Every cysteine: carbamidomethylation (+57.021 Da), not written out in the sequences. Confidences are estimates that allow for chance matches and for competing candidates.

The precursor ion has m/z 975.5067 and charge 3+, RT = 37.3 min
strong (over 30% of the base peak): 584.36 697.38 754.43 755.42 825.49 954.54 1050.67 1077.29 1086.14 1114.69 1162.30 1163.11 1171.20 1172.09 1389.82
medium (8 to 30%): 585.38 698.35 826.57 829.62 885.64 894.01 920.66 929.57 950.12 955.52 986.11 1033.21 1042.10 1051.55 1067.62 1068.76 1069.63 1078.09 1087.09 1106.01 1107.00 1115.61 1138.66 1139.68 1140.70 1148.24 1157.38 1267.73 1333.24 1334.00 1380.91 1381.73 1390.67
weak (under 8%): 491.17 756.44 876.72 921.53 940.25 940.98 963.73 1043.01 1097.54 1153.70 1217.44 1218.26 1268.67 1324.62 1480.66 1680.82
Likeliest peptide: YNGGVPKDELNNENLEALEAGLPNLLK (99%)
Modified residues: none; Elemental formula: C128H206N34O44; Precursor mass error: +1.9 ppm; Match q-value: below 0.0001; Neutral mass: 2923.498 Da; Stretches of unproven order: Y1-V5, P6-L15, P23-L25
Matched peaks: 491.17 [b5], 584.36 [y5], 585.38 [y5 M+1], 697.38 [y6], 754.43 [y7], 755.42 [y7 M+1], 825.49 [y8], 826.57 [y8 M+1], 829.62 [b15++], 894.01 [b16++], 929.57 [b17++], 954.54 [y9], 955.52 [y9 M+1], 986.11 [b18++], 1050.67 [b19++], 1067.62 [y10], 1086.14 [b20++], 1106.01 [b21-NH3++ or b21-H2O++], 1114.69 [b21++], 1138.66 [y11], 1171.20 [b22++], 1217.44 [y22++], 1267.73 [y12], 1268.67 [y12 M+1], 1333.24 [b25++], 1389.82 [b26++]

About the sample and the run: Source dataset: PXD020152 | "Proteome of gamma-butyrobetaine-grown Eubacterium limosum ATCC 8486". The sample was sourced from Eubacterium limosum. Sample details: strain: ATCC 8486; genome: CP019962.1; material: cells; treatment: gamma-butyrobetaine as growth substrate; dose: 50 mM; medium: defined anaerobic low salt medium. For digestion, trypsin was used. MS used: Orbitrap Fusion. Expect fragment mass errors of up to 0.5 m/z.